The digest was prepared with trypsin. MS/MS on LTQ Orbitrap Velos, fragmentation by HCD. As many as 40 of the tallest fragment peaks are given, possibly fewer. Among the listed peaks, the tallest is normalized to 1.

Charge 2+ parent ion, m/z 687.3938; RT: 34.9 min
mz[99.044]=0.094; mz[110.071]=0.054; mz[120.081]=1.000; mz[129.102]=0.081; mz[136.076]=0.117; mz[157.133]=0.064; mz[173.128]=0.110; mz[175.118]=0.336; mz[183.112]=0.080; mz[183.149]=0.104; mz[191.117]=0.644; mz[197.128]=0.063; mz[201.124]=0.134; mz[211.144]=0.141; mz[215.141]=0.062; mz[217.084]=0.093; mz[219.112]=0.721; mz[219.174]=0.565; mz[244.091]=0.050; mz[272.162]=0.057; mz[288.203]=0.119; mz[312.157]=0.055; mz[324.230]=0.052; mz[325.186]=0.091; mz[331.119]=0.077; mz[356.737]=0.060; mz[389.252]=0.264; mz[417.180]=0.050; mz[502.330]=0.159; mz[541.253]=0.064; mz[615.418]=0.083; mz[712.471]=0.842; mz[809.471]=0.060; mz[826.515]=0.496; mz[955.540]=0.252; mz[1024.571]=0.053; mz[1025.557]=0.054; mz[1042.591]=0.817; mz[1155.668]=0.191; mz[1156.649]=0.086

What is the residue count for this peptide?
Peptide length = 12 residues.

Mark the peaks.
y1 +R: 175.118
y2 +L: 288.203
y3 +T: 389.252
y4 +I: 502.330
y5 +L: 615.418
y6 +P: 712.471
y6²⁺: 356.737
y7 +N: 826.515
y8 +E: 955.540
y9 +S: 1042.591
y10 +I: 1155.668
b2 +FA: 219.112
y9-H2O: 1024.571
y9-NH3: 1025.557
a2: 191.117
int(IS-CO): 173.128
int(IS-H2O): 183.112
int(PL-CO): 183.149
int(IT-H2O): 197.128
int(IS): 201.124
int(PL): 211.144
int(IT): 215.141
int(SE): 217.084
int(EN): 244.091
int(AIS): 272.162
int(PLI): 324.230
int(NPL): 325.186
imm(F): 120.081

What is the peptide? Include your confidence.
FAISENPLITLR
Probability correct: 99%